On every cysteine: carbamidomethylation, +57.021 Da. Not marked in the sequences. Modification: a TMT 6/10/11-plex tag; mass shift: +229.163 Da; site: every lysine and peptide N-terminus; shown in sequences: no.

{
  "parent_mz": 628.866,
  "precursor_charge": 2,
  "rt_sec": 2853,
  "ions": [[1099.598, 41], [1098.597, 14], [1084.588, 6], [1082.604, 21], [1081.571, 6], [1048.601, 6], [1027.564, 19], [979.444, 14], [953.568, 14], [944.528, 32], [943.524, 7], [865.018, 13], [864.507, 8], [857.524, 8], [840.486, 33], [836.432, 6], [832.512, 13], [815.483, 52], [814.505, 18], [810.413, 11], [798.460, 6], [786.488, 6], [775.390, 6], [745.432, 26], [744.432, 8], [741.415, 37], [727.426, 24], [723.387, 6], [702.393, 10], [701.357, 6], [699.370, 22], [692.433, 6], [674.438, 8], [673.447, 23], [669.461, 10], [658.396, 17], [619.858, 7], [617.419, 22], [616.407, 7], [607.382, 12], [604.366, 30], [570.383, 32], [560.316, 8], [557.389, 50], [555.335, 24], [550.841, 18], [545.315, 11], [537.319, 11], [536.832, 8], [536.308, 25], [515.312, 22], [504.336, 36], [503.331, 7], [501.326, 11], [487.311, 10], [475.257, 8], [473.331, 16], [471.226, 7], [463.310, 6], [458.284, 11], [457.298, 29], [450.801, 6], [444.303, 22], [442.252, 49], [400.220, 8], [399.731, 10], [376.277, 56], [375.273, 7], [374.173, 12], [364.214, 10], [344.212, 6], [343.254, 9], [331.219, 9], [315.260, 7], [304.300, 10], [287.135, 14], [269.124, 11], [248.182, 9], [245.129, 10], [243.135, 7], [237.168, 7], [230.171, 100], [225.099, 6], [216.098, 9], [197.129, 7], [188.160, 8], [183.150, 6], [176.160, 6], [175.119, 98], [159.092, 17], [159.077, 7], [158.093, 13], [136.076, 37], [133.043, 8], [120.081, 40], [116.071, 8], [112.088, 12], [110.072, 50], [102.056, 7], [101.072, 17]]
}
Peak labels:
| m/z | ion |
|---|---|
| 102.056 | imm. E |
| 112.088 | imm. R-NH3 |
| 158.093 | y1-NH3 |
| 159.092 | imm. W |
| 175.119 | y1 |
| 230.171 | whole tag |
| 287.135 | y2-NH3 |
| 399.731 | y6-NH3^2+ |
| 400.220 | y3-NH3 |
| 442.252 | b2 |
| 537.319 | b3-H2O |
| 555.335 | b3 |
| 619.858 | parent-H2O^2+ |
| 702.393 | y5 |
| 741.415 | b4 |
| 798.460 | y6-NH3 |
| 815.483 | y6 |
| 840.486 | b5 |
| 953.568 | b6 |
| 1082.604 | b7 |
Rank 1: PDLWVLER
Match confidence: very strong, 99%
Mods: only the fixed ones
Molecular formula: C56[13C]4H94N13[15N]O15
Theoretical neutral mass: 1255.7128 Da
Matched intensity: 32%
Bonds covered: 6 of 7
Measured neutral mass: 1255.717 Da
Residues the ladder does not order: P1-D2

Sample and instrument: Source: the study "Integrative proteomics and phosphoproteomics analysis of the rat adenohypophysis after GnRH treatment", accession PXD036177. The sample under study is from Rattus norvegicus. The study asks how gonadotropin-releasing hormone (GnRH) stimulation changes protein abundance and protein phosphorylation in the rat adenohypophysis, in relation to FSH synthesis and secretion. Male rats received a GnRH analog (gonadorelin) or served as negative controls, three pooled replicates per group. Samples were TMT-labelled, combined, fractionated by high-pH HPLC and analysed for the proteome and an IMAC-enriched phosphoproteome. Recorded for this sample: material: adenohypophysis; multiplexed conditions: negative control and GnRH (gonadorelin) treated. Proteolysis was carried out with trypsin. Data were collected with HCD fragmentation on Q Exactive HF.